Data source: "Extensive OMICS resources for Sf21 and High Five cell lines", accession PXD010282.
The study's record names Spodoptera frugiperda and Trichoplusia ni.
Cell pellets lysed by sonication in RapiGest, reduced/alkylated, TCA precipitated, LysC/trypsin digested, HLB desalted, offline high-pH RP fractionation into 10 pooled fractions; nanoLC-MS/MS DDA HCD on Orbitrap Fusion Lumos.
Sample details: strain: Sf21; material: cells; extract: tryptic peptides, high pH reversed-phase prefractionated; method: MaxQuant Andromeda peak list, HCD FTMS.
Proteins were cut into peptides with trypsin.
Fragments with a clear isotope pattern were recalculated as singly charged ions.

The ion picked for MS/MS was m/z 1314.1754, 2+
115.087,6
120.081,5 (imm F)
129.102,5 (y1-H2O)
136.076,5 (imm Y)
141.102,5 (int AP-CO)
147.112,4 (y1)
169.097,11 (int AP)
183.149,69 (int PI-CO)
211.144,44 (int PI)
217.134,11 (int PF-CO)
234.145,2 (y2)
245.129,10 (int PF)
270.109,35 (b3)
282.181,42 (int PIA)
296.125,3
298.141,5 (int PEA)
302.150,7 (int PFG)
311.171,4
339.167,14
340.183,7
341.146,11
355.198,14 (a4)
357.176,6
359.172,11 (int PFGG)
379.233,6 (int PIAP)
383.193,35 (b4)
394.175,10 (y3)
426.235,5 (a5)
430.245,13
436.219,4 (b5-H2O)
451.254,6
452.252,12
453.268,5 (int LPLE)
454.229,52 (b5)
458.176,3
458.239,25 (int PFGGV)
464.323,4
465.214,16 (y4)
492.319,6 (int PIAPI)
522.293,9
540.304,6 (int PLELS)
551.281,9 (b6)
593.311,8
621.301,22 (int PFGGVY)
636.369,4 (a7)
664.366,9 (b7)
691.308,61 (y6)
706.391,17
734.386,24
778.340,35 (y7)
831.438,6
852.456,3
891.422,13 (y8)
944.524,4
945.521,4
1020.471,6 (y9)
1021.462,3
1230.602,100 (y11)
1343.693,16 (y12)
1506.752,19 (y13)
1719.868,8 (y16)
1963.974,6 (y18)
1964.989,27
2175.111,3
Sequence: GDPIAPIPFGGVYLPLELSPEAC(+57.02)SK
Confidence in the match: 99%
Could also be: -
Mods: carbamidomethylation on C23 | Calculated mass: 2626.3353 Da | Mass error: +0.4 ppm | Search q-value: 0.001 | Measured neutral mass: 2626.336 Da | Residues the ladder does not order: G1-P3, P8-F9, G10-V12, P15-L16, P20-E21